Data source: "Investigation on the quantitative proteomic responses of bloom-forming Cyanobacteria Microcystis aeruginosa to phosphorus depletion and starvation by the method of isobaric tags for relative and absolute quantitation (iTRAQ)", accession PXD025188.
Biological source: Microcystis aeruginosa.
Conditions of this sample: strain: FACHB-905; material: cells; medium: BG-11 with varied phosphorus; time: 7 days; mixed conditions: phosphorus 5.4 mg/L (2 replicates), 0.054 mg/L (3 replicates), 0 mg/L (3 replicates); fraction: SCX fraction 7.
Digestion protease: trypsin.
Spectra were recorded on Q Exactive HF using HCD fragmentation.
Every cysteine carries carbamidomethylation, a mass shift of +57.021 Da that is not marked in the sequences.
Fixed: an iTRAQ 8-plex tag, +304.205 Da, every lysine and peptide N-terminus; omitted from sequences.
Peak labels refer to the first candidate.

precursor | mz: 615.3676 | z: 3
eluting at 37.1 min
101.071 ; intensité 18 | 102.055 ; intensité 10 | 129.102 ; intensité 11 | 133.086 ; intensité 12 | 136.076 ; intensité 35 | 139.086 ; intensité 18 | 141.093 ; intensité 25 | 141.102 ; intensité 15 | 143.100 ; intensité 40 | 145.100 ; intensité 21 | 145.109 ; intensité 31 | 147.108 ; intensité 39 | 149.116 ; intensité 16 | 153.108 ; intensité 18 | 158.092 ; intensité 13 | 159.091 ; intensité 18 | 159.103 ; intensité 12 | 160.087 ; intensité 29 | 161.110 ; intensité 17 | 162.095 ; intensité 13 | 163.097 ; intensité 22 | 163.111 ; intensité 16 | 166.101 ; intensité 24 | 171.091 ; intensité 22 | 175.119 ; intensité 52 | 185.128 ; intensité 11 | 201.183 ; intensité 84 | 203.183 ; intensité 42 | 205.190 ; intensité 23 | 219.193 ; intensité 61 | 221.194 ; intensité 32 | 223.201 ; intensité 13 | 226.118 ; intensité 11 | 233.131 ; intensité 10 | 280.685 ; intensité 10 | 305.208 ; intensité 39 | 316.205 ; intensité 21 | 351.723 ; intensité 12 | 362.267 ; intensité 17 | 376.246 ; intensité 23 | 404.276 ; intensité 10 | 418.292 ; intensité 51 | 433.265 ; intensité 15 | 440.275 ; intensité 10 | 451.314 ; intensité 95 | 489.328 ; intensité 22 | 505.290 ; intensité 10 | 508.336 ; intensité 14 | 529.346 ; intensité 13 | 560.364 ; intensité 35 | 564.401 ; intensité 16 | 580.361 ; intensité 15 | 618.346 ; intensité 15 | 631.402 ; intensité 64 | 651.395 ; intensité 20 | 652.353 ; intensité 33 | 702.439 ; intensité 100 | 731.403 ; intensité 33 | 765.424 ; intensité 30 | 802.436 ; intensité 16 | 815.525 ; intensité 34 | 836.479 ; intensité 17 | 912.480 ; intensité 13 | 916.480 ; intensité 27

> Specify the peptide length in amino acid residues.
Residue count: 16.

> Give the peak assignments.
702.439 (b5); 631.402 (b4); 175.119 (y1); 418.292 (b1); 305.208 (intact tag); 560.364 (b3); 815.525 (b6); 731.403 (y7); 916.480 (y9); 489.328 (b2); 802.436 (y8); 529.346 (y5); 158.092 (y1-17)

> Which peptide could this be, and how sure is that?
* LAAAALINAN[Deamidated]SAALVR [very likely, 90%]

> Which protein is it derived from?
Phycobilisome core component (apcF, B0JFY1), residues 38 to 53.

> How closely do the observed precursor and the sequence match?
m/z calculated: 615.3684. Resulting error: -1.3 ppm.

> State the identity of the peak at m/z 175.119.
m/z 175.119 is assigned as y1, that is, the last residue (R), charge 1+.